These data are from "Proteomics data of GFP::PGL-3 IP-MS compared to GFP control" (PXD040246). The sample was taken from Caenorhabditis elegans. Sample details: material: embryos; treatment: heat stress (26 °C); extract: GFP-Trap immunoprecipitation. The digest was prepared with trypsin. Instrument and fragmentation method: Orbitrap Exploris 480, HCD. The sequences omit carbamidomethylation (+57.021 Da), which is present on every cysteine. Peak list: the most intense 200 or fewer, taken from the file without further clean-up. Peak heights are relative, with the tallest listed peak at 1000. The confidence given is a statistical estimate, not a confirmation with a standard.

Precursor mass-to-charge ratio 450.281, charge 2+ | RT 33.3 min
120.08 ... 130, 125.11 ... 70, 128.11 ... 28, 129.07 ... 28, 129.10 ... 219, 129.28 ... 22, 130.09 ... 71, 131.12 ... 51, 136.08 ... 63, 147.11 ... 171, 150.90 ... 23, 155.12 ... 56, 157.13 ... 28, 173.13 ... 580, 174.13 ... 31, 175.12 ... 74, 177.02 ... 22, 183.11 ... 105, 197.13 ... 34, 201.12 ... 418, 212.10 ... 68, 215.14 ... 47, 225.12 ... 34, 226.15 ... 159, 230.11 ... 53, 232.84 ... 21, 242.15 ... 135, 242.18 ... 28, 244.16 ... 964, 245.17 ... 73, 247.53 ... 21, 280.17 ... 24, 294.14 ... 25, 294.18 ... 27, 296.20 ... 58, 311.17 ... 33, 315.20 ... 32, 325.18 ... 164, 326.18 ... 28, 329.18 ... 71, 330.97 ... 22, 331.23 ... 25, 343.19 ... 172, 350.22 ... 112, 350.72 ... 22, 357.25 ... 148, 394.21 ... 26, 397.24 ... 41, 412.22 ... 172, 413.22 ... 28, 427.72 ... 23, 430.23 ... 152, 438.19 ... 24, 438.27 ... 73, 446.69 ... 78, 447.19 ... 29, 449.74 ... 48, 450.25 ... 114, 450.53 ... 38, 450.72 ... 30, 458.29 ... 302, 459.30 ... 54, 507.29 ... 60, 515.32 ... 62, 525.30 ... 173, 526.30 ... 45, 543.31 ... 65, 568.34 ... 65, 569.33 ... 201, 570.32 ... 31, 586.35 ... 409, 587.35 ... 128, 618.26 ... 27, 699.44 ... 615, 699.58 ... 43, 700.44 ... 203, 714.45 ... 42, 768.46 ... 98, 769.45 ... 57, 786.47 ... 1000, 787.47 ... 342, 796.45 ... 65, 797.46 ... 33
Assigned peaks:
mz,ion
147.11,y1
244.16,y2
357.25,y3
458.29,y4
586.35,y5
699.44,y6
350.22,y6++
786.47,y7
201.12,b2
543.31,b5
129.10,y1-H2O
130.09,y1-NH3
226.15,y2-H2O
568.34,y5-H2O
569.33,y5-NH3
768.46,y7-H2O
183.11,b2-H2O
296.20,b3-H2O
525.30,b5-H2O
173.13,a2
197.13,internal-TL-H2O
212.10,internal-QT-H2O
215.14,internal-TL
230.11,internal-QT
242.15,internal-IQ
311.17,internal-SIQ-H2O
325.18,internal-IQT-H2O
329.18,internal-SIQ
343.19,internal-IQT
430.23,internal-SIQT
174.13,a2 M+1
245.17,y2 M+1
350.72,y6++ M+1
459.30,y4 M+1
526.30,b5-H2O M+1
587.35,y5 M+1
700.44,y6 M+1
787.47,y7 M+1
Suggested sequence: LSIQTLPK
How sure: secure, 99%
Close rivals: none found
PTMs: none
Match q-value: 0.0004
Stretches of unproven order: none